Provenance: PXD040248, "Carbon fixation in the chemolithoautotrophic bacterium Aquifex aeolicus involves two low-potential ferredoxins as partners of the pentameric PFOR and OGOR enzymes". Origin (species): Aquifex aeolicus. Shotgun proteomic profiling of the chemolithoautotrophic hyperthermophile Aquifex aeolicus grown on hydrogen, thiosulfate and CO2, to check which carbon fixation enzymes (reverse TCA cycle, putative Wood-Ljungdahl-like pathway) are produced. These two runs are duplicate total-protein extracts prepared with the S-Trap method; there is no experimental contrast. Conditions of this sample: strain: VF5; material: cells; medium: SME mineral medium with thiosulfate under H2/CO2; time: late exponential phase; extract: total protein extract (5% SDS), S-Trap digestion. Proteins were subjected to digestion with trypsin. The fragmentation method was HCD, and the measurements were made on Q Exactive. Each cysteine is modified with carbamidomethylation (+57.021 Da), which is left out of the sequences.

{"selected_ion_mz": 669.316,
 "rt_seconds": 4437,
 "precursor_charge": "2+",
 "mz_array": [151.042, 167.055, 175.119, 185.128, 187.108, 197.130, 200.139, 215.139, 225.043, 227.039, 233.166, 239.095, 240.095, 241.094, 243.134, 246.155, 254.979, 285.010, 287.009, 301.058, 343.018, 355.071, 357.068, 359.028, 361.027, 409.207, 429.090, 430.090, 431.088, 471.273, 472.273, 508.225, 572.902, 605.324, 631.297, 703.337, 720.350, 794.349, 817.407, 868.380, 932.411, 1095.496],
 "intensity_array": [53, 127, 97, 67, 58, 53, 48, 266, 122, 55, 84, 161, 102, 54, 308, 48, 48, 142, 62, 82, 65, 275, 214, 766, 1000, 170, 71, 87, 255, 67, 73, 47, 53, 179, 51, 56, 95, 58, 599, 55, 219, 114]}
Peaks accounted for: 175.119 is y1, 605.324 is y5, 720.350 is y6, 817.407 is y7, 409.207 is y7++, 1095.496 is y9, 243.134 is b2, 215.139 is a2
Putative peptide: LEYDPN(+0.98)ELSTR
Est. probability: 99%
Mods: deamidation on N6 | Elemental formula: C57H88N14O23 | Monoisotopic mass: 1336.6147 Da | Explained intensity: 28% | Backbone bonds with an ion: 5 of 10